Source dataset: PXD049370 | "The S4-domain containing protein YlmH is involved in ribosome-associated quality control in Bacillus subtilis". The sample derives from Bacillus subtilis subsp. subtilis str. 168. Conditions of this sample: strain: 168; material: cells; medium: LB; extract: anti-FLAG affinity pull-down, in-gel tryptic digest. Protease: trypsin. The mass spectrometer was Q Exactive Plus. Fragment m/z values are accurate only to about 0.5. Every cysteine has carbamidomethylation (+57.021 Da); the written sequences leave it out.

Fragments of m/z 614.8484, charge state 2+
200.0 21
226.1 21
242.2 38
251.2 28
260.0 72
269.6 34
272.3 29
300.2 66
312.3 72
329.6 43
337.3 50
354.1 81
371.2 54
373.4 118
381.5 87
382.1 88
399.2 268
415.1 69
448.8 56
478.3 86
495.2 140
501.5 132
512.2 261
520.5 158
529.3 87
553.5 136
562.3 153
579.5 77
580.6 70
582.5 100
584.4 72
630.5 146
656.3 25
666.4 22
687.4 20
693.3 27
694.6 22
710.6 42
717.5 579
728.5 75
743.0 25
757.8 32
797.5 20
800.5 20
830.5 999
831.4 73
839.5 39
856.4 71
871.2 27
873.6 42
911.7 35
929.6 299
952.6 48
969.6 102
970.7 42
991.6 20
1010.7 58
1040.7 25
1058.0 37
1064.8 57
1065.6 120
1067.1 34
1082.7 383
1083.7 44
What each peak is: 830.5 = y7, 717.5 = y6, 1082.7 = b10, 929.6 = y8, 399.2 = b4, 512.2 = b5, 520.5 = y9-H2O^2, 630.5 = y5, 495.2 = b5-NH3, 501.5 = y4, 1065.6 = b10-NH3, 373.4 = y3, 969.6 = b9, 582.5 = b6-NH3, 382.1 = b4-NH3, 529.3 = y9^2, 728.5 = b7, 831.4 = y7 13C, 856.4 = b8, 300.2 = b3, 1064.8 = b10-H2O, 371.2 = a4, 952.6 = b9-NH3, 1083.7 = b10 13C, 970.7 = b9 13C, 839.5 = b8-NH3, 242.2 = y2-H2O, 911.7 = y8-H2O, 272.3 = a3, 1040.7 = y9-NH3
Peptide call: GNQVLSEQILK
Match confidence: 0.99
Not ruled out: n/a
Modifications: none
Molecular formula: C53H93N15O18
Calculated monoisotopic mass: 1227.6823 Da
Bond coverage: 9 of 10
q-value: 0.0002
Organism: Bacillus subtilis
Measured neutral mass: 1227.682 Da